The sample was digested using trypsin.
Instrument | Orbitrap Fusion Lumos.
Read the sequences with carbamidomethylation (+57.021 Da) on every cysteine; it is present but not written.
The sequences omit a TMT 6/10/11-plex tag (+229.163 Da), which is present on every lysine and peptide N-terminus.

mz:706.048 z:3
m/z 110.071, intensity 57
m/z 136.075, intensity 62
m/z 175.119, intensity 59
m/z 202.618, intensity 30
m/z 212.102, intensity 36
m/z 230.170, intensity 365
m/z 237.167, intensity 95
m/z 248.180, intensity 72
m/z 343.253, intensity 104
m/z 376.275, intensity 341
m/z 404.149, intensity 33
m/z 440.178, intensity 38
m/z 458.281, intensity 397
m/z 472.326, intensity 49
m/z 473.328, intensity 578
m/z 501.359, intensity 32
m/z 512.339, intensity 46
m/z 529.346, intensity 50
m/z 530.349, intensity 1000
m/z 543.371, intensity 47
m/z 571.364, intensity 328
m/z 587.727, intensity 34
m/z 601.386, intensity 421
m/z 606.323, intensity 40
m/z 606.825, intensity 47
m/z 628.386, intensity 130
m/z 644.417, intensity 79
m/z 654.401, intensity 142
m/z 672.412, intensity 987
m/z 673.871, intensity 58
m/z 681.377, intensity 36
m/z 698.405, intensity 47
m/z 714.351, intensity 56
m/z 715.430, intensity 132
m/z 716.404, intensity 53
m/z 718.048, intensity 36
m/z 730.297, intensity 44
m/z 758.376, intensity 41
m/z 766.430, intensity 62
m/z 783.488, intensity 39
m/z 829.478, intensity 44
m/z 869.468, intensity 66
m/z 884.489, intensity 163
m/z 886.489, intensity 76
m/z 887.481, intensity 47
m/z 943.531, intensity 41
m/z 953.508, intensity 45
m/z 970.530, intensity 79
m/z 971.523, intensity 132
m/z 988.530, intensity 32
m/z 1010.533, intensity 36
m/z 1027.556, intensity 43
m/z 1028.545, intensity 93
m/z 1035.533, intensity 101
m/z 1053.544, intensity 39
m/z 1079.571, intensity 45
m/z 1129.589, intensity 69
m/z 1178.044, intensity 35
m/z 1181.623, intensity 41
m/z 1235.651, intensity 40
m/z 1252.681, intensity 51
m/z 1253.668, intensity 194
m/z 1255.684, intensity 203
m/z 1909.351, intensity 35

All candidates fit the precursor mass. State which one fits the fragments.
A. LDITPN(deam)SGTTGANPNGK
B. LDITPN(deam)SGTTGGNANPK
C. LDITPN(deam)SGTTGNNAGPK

C. Totals of matched b and y ions: 11 for A, 13 for B and 16 for C.

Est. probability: 0.98
Labelled peaks: 230.170 (tag ion); 237.167 (y(2)++); 343.253 (b(1)+); 376.275 (y(1)+); 458.281 (b(2)+); 473.328 (y(2)+); 512.339 (y(3)-H2O+); 530.349 (y(3)+); 543.371 (a(3)+); 571.364 (b(3)+); 601.386 (y(4)+); 644.417 (a(4)+); 654.401 (b(4)-H2O+); 672.412 (b(4)+); 698.405 (y(5)-NH3+); 714.351 (y(13)-NH3++); 715.430 (y(5)+); 829.478 (y(6)+); 869.468 (y(7)-NH3+); 884.489 (b(6)+); 886.489 (y(7)+); 943.531 (a(7)+); 953.508 (b(7)-H2O+); 971.523 (b(7)+); 1010.533 (b(8)-H2O+); 1028.545 (b(8)+); 1129.589 (b(9)+)